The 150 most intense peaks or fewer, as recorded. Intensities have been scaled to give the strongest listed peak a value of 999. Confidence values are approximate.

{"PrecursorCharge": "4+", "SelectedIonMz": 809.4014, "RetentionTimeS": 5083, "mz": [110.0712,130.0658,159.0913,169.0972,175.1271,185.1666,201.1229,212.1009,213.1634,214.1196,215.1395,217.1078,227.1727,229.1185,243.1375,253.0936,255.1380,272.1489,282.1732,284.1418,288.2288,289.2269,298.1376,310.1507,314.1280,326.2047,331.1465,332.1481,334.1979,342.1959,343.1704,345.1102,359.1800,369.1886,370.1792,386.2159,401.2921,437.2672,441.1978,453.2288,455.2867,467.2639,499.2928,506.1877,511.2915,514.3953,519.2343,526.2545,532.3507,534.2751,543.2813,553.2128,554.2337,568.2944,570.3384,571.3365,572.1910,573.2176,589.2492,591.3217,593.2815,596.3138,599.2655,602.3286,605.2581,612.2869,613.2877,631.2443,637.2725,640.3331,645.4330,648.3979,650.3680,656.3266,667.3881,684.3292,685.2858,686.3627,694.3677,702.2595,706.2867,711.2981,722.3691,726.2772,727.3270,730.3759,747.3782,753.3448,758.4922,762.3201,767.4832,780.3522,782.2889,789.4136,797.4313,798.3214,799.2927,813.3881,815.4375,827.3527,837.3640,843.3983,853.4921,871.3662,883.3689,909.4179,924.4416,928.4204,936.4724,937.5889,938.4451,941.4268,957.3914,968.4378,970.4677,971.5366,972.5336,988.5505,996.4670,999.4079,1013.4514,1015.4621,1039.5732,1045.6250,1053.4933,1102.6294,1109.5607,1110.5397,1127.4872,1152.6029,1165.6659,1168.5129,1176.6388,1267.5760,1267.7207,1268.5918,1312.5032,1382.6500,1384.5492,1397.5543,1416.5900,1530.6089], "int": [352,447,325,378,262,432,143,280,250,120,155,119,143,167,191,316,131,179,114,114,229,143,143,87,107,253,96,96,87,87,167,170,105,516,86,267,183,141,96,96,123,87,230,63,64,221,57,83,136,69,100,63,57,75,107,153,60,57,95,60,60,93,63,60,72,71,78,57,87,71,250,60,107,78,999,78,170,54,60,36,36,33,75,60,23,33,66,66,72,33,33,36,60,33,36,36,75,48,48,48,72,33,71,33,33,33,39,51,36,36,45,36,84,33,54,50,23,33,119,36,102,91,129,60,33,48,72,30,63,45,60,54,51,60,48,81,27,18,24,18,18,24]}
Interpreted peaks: 667.3881 [y6], 369.1886 [y3-NH3], 185.1666 [a2], 110.0712 [Imm-H], 159.0913 [Imm-W], 386.2159 [y3], 213.1634 [b2], 499.2928 [y4], 1039.5732 [y9], 455.2867 [b4], 570.3384 [y5], 650.3680 [y6-NH3], 334.1979 [y6^2], 853.4921 [y8], 511.2915 [y9-H2O^2], 694.3677 [y12-NH3^2], 970.4677 [y25^3], 1382.6500 [b12-H2O]
Hits:
  VILEVNSWQSEDLEGMHDIWSVPALPNR (0.90)
Elemental formula: C144H220N38O45S; Calculated mass: 3233.5815 Da; Backbone bonds with an ion: 9 of 27; Organism: Corynebacterium glutamicum; Observed mass: 3233.576 Da; Residues the ladder does not order: V1-I2, V5-I19, S21-V22, P26-R28

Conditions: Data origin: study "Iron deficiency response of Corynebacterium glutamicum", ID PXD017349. Material from Corynebacterium glutamicum ATCC 13032 was analysed. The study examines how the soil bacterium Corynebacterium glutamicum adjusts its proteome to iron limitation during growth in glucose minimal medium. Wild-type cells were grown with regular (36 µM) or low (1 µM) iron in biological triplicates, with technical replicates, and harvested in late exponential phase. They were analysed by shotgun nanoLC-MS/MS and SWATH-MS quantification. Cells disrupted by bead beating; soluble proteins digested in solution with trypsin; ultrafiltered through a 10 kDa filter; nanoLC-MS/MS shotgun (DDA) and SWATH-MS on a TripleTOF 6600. Experimental condition: strain: ATCC 13032; genotype: wild type; material: cells; medium: glucose minimal medium; time: late exponential phase; treatment: regular iron; dose: 36 µM iron. enzyme=trypsin. The instrument used was TripleTOF 6600.